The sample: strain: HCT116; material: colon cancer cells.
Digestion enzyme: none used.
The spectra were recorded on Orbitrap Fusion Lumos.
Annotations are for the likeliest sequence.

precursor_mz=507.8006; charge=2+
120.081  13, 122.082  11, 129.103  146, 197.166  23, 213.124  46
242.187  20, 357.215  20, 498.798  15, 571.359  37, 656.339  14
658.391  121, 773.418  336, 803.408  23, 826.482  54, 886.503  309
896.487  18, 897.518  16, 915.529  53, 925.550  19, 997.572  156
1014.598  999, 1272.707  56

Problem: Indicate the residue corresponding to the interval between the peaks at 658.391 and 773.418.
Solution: The separation is 115.027, consistent with aspartate (D) at residue mass 115.027.

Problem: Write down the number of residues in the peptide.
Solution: 9 residues in total.

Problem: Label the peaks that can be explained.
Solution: 242.187 b2, 357.215 b3, 498.798 parent-18^2, 571.359 y5, 658.391 y6, 773.418 y7, 886.503 y8, 897.518 b8, 1014.598 parent

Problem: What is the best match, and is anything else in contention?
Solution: KLDSPRVTV
Certainty: 99%

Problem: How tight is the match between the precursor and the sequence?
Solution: The theoretical value, m/z 507.8007, yields a relative error of -0.3 ppm.

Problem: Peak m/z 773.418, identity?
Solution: The peak at m/z 773.418 comes from y7, that is, the last 7 residues (DSPRVTV), charge 1+.

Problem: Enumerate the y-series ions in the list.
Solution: y5, y6, y7 and y8.

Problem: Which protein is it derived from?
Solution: Protein-lysine N-methyltransferase EEF2KMT (EEF2KMT, Q96G04), residues 215 to 223.